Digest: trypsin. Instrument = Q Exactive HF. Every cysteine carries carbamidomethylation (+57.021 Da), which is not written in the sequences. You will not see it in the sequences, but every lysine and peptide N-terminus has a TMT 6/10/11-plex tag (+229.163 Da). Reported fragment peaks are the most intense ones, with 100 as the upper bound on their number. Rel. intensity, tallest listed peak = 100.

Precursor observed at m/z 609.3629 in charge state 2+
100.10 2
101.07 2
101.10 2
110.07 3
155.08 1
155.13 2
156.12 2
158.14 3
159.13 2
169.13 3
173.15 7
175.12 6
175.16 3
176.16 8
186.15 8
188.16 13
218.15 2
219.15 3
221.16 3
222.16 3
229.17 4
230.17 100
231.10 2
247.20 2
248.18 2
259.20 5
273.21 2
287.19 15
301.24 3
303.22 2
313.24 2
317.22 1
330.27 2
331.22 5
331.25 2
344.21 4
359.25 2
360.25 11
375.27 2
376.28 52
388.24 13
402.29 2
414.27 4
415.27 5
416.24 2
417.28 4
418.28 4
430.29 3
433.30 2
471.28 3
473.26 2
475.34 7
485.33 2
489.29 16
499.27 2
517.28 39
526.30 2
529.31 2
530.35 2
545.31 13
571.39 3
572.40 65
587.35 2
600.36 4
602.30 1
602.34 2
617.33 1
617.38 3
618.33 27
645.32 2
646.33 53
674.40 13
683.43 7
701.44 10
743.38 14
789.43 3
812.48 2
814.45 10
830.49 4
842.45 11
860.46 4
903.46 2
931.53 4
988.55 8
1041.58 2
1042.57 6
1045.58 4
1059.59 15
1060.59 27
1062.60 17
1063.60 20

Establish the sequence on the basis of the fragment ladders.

A precursor at m/z 609.3629 with charge 2+ means a neutral mass of 1216.711 Da.

In the y series, reading runs from the C-terminus and begins at water plus a proton (19.018):
y1 376.28: +357.26 = K(+229.16)
y2 475.34: +99.06 = V
y3 572.40: +97.06 = P
y4 701.44: +129.04 = E
y5 830.49: +129.05 = E
y6 931.53: +101.04 = T
MH+ exceeds the last y ion by 286.19, corresponding to G with the terminal +229.16

The b ions, taken from the N-terminus, build up from a proton (1.007):
b1 287.19: +286.18 = G with the terminal +229.16
b2 388.24: +101.05 = T
b3 517.28: +129.04 = E
b4 646.33: +129.05 = E
b5 743.38: +97.05 = P
b6 842.45: +99.07 = V
Subtracting water and the last b ion from MH+: 357.26 = K(+229.16)

Assigned peptide GTEEPVK, theoretical mass 1216.707 Da.

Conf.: 99%
Peak labels: {"y1+": 376.28, "y2+": 475.34, "y3+": 572.40, "y4+": 701.44, "y5+": 830.49, "y6+": 931.53, "b1+": 287.19, "b2+": 388.24, "b3+": 517.28, "b4+": 646.33, "b5+": 743.38, "b6+": 842.45, "y1-NH3+": 359.25, "y4-H2O+": 683.43, "y5-H2O+": 812.48, "b3-H2O+": 499.27, "a1+": 259.20, "a2+": 360.25, "a3+": 489.29, "a4+": 618.33, "a6+": 814.45, "precursor-H2O++": 600.36, "TE internal": 231.10, "tag ion": 230.17}
Probable co-eluting peptide: TVDGPSGK, charge 2, m/z 609.86; its peaks: b2+ 430.29, y2+ 433.30, b3+ 545.31, b4+ 602.34, y4+ 617.38, y5+ 674.40, y6+ 789.43